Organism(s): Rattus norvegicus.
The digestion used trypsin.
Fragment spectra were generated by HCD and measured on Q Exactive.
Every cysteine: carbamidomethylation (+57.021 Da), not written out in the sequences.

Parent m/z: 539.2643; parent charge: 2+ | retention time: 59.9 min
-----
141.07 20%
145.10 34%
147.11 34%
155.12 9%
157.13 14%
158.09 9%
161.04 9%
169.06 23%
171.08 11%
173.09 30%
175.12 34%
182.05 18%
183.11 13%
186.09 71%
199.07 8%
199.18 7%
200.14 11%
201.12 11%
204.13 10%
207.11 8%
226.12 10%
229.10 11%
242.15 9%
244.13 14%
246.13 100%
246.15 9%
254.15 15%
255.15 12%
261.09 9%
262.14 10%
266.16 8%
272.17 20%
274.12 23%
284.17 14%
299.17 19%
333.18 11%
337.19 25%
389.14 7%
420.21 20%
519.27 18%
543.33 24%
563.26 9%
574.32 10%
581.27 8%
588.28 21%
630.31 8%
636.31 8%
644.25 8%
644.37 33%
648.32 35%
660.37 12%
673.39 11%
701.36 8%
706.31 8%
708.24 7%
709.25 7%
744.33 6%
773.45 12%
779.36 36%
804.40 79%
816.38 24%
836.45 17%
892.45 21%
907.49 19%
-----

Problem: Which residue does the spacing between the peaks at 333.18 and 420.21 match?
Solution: The distance between the peaks is 87.03, which fits the residue mass of serine (S), 87.03.

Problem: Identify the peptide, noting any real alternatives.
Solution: ANLMEVSADK (high, 99%)

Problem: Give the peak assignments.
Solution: 186.09 (b2), 779.36 (y7), 648.32 (y6), 147.11 (y1), 169.06 (b2-17), 892.45 (y8), 420.21 (y4), 299.17 (b3), 244.13 (y2-18), 333.18 (y3), 262.14 (y2), 158.09 (a2), 630.31 (y6-18)